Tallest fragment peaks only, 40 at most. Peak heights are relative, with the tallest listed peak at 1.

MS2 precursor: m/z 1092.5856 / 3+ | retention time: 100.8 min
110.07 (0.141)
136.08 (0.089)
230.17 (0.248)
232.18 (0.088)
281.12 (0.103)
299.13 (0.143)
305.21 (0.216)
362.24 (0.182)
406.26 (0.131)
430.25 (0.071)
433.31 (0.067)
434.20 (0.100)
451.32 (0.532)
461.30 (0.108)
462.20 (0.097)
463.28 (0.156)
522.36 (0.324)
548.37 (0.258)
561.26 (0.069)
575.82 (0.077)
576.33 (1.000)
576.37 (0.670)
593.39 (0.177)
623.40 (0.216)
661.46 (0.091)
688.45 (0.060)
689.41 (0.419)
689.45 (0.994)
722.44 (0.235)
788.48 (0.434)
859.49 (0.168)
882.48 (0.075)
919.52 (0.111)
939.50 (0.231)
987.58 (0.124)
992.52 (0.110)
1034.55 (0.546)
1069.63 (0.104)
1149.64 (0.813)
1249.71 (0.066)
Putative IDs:
1. [TMTpro]-TGLIPSNYVAEQAESIDNPLHEAAK[TMTpro] - 99%
Mods: a TMTpro tag on the N-terminus and a TMTpro tag on K25
Elemental formula: C132[13C]14H233N33[15N]4O47
Monoisotopic mass: 3274.7331 Da
Bond coverage: 12 of 24
Species: Mus musculus
Precursor neutral mass: 3274.735 Da
Stretches of unproven order: P5-N7, Y8-V9, A10-N18, P19-L20
Matched peaks:
110.07 (0.141) = imm. H
136.08 (0.089) = imm. Y
230.17 (0.248) = none
232.18 (0.088) = none
281.12 (0.103) = int PSN-18
299.13 (0.143) = int PSN
305.21 (0.216) = tag ion
362.24 (0.182) = none
406.26 (0.131) = b1
430.25 (0.071) = y5^2+
433.31 (0.067) = y1-18
434.20 (0.100) = none
451.32 (0.532) = y1
461.30 (0.108) = none
462.20 (0.097) = int PSNY
463.28 (0.156) = b2
522.36 (0.324) = y2
548.37 (0.258) = a3
561.26 (0.069) = int PSNYV
575.82 (0.077) = none
576.33 (1.000) = none
576.37 (0.670) = b3
593.39 (0.177) = y3
623.40 (0.216) = none
661.46 (0.091) = a4
688.45 (0.060) = none
689.41 (0.419) = none
689.45 (0.994) = b4
722.44 (0.235) = y4
788.48 (0.434) = none
859.49 (0.168) = y5
882.48 (0.075) = none
919.52 (0.111) = none
939.50 (0.231) = none
987.58 (0.124) = b7
992.52 (0.110) = none
1034.55 (0.546) = none
1069.63 (0.104) = y7
1149.64 (0.813) = none
1249.71 (0.066) = b9
Probable second peptide in the scan: [TMTpro]-GVDIVMDPLGGSDTAK[TMTpro], charge 2, m/z 1092.10; its peaks: b2 = 461.30 | b3 = 576.33 | y3 = 623.40 | b4 = 689.41 | b5 = 788.48 | y6 = 882.48 | b6 = 919.52 | y7 = 939.50 | b7 = 1034.55 | y9 = 1149.64

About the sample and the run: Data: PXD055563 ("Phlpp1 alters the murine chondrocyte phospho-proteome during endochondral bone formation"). The sample analysed here came from Mus musculus. Sample details: material: chondrocytes; extract: total protein (unenriched); fraction: 02. Proteins were digested with trypsin. Analysis was carried out on Orbitrap Fusion Lumos.